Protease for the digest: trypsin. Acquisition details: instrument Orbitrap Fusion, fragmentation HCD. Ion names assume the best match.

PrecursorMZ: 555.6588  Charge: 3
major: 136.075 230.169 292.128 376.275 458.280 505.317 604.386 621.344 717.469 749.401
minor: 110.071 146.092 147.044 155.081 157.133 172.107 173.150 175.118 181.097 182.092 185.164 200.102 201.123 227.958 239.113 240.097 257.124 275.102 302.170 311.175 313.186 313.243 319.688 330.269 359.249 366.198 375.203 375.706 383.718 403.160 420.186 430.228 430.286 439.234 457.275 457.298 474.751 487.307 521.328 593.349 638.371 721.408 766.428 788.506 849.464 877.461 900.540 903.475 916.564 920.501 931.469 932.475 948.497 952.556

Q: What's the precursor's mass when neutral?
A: (m/z − 1.00728) × 3 = 1663.955 Da.

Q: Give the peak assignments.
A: 136.075 = imm Y, 172.107 = internal QA-CO, 200.102 = internal QA, 230.169 = intact tag, 257.124 = internal QQ, 292.128 = internal YQ, 302.170 = b2-H2O 2+, 311.175 = b2 2+, 313.186 = internal QAL, 359.249 = y1-NH3, 366.198 = b3-H2O 2+, 375.203 = b3 2+, 376.275 = y1, 420.186 = internal YQQ, 430.228 = b4-H2O 2+, 430.286 = a1, 439.234 = b4 2+, 458.280 = b1, 474.751 = b5 2+, 487.307 = y2-H2O, 505.317 = y2, 593.349 = a2, 604.386 = y3, 621.344 = b2, 717.469 = y4, 721.408 = a3, 749.401 = b3, 788.506 = y5, 849.464 = a4, 877.461 = b4, 916.564 = y6, 920.501 = a5, 931.469 = b5-NH3, 932.475 = b5-NH3 iso1, 948.497 = b5

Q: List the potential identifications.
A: (tmt)-K(succ)YQQALVEK(tmt), good

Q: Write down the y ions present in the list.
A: y1, y2, y3, y4, y5 and y6.

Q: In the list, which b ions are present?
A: b1, b2, b3, b4 and b5.

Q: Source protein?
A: Myosin heavy chain, non-muscle (zip, Q99323), residues 965 to 973 (shared; other genes: 1).

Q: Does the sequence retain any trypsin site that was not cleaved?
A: Missed cleavages: none.